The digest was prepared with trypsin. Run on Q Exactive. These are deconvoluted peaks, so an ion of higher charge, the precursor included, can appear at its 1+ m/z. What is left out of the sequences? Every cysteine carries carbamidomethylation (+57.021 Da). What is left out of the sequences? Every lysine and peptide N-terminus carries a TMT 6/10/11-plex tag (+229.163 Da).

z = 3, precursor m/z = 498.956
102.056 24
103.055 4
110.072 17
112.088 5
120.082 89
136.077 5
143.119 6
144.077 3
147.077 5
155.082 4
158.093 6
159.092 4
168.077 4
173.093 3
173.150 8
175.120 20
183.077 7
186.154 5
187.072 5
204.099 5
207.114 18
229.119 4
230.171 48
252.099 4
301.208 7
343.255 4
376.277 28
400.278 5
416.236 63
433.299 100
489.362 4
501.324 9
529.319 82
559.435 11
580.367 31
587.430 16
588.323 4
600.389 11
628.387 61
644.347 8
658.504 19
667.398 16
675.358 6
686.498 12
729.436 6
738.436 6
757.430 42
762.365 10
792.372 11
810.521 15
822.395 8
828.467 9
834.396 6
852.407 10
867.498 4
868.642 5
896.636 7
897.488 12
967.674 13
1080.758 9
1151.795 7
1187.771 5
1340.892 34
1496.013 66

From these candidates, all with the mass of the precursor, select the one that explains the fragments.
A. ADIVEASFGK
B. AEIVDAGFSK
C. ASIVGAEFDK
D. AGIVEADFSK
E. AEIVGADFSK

Candidate A: ADIVEASFGK. b and y ions with a match: 11 for A, 6 for B, 4 for C, 2 for D and 2 for E.

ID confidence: 99%
Fragment ions:
102.056 immonium E
120.082 immonium F
229.119 int(DI)
230.171 intact tag
301.208 b1
376.277 y1
416.236 b2
433.299 y2
501.324 a3
529.319 b3
580.367 y3
600.389 a4
628.387 b4
667.398 y4
729.436 a5
738.436 y5
757.430 b5
828.467 b6
897.488 b7-H2O